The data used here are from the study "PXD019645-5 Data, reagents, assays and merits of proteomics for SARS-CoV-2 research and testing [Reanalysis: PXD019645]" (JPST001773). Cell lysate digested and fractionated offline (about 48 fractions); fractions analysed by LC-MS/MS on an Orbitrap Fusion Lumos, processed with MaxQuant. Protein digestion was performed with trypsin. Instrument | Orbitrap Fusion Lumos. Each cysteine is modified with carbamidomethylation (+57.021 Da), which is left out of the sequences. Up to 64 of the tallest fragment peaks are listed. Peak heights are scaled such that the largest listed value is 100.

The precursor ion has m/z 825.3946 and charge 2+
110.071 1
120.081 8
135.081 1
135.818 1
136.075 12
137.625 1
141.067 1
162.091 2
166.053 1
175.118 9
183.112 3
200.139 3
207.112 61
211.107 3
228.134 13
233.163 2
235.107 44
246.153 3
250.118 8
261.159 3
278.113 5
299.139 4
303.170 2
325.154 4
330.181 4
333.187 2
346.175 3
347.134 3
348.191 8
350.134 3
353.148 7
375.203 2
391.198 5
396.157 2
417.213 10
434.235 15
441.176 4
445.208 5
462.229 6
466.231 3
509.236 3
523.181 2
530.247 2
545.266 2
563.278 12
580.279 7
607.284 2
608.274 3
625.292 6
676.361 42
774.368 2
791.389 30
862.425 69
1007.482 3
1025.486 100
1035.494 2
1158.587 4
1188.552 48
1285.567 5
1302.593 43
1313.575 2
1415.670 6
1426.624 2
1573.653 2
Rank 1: SFLNYYADLETSAR
Match probability: 0.99
Modified residues: none; Formula: C74H108N18O25; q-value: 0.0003; Measured neutral mass: 1648.775 Da; Residues the ladder does not order: S1-F2
Peak annotations: F immonium = 120.081; Y immonium = 136.075; y1 = 175.118; LN-CO internal = 200.139; a2 = 207.112; LN internal = 228.134; FL-CO internal = 233.163; b2 = 235.107; y2 = 246.153; NY-CO internal = 250.118; FL internal = 261.159; NY internal = 278.113; b3-H2O = 330.181; y3 = 333.187; b3 = 348.191; YAD internal = 350.134; FLN internal = 375.203; LNY internal = 391.198; y4-NH3 = 417.213; y4 = 434.235; NYY internal = 441.176; b4-NH3 = 445.208; b4 = 462.229; y5-H2O = 545.266; y5 = 563.278; b5-H2O = 607.284; b5-NH3 = 608.274; b5 = 625.292; y6 = 676.361; y7-NH3 = 774.368; y7 = 791.389; y8 = 862.425; y9-H2O = 1007.482; y9 = 1025.486; y10 = 1188.552; y11-NH3 = 1285.567; y11 = 1302.593; y12 = 1415.670